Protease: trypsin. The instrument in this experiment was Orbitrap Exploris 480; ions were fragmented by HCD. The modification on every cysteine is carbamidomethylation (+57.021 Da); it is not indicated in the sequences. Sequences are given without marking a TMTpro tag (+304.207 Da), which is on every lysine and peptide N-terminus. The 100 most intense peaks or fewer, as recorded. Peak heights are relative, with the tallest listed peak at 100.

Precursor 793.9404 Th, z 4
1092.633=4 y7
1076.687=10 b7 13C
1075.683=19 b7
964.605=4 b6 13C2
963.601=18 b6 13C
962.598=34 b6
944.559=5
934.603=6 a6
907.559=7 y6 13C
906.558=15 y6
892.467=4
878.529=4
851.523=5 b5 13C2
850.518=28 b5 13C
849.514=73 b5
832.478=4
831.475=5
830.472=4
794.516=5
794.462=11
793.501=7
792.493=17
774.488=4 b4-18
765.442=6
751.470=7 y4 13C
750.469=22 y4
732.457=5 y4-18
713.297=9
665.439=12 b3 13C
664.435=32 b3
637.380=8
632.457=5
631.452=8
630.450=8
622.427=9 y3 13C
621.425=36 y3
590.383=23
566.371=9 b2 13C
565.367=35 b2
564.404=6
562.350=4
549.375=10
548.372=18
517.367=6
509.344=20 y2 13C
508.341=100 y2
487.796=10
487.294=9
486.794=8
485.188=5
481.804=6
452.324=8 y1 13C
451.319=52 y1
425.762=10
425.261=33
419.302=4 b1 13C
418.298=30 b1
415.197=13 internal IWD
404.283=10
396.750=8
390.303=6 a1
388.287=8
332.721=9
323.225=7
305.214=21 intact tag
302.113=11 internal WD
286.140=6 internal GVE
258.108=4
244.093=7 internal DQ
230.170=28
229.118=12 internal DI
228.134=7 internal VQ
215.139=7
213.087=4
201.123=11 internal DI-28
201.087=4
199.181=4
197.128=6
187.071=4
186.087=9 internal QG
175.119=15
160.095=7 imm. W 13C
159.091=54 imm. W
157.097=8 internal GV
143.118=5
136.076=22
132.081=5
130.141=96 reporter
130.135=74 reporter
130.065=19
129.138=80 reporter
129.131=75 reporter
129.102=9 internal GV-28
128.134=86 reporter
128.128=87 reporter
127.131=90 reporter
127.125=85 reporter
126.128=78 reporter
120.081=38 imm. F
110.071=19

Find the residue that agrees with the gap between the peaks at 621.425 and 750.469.
That is a gap of 129.044, so it matches glutamate (E) (residue mass 129.043).

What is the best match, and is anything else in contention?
{"IFVQGIIWDINSFDQWGVELGK": "almost certain, 99%"}